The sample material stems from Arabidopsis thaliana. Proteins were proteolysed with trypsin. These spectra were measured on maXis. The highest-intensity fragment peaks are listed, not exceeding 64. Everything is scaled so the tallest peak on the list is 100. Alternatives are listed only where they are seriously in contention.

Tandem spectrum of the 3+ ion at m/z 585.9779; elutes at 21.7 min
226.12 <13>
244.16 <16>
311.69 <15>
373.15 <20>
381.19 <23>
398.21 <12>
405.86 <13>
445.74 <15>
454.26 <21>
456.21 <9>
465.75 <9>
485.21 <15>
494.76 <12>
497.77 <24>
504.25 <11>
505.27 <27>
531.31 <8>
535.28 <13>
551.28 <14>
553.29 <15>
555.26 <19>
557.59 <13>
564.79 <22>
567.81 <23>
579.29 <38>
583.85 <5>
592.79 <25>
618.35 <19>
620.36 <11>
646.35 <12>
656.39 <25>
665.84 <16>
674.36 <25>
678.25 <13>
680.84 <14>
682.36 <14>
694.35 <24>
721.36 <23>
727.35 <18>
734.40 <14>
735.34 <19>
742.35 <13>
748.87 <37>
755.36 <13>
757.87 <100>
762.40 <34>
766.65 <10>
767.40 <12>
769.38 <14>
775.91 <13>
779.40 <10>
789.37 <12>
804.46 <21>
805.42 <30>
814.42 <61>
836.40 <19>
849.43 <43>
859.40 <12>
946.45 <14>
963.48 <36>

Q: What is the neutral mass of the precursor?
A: 1754.912 Da, i.e. (m/z − 1.00728) × 3.

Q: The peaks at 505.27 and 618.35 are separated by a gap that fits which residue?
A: The two peaks differ by 113.08; this matches leucine or isoleucine (L/I), residue mass 113.08.

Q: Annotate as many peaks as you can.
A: y2 +PK 244.16 | y5 +SSS 505.27 | y6 +L 618.35 | y8 +GS 762.40 | y9 +S 849.43 | y10 +N 963.48 | y15++ 757.87 | y16++ +L 814.42 | b6 656.39 | b8++ +HN 454.26 | b9++ +S 497.77 | b16++ 805.42 | y10-NH3 946.45 | y12-NH3++ 592.79 | y15-H2O++ 748.87 | b8-NH3++ 445.74

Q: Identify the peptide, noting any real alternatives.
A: KLEIATHNSGSLSSSPK [secure]